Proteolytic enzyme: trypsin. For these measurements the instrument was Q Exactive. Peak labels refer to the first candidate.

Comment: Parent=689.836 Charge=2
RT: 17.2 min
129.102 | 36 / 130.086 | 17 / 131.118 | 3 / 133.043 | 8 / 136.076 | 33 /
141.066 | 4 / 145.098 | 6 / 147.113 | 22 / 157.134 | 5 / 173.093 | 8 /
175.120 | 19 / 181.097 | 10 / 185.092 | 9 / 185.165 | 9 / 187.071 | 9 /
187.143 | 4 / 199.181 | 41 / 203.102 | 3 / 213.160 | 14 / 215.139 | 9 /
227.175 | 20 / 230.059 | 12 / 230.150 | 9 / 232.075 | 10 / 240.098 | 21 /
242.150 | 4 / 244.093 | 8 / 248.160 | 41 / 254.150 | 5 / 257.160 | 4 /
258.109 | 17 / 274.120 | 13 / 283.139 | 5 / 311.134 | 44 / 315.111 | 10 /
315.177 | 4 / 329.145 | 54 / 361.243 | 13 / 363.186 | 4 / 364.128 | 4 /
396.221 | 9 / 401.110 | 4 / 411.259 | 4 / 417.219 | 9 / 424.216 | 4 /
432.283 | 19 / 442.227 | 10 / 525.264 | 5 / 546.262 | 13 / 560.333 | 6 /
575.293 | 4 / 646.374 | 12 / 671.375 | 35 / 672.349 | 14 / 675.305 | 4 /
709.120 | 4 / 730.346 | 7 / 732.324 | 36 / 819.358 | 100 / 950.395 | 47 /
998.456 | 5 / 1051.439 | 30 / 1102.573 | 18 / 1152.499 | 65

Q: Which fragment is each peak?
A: [(175.12, "y1 +R"), (417.22, "y3 +NQ"), (546.26, "y4 +E"), (675.31, "y5 +E"), (732.32, "y6 +G"), (819.36, "y7 +S"), (950.40, "y8 +M"), (1051.44, "y9 +T"), (1152.50, "y10 +T"), (227.18, "b2 +LL"), (411.26, "b4-H2O"), (199.18, "a2")]

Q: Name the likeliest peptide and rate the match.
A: LLTTMSGEENQR [almost certain, 99%]

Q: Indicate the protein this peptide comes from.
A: Protein YIPF5 (102654121, A0A7M7GVX5), residues 218 to 229.

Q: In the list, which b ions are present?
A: b2.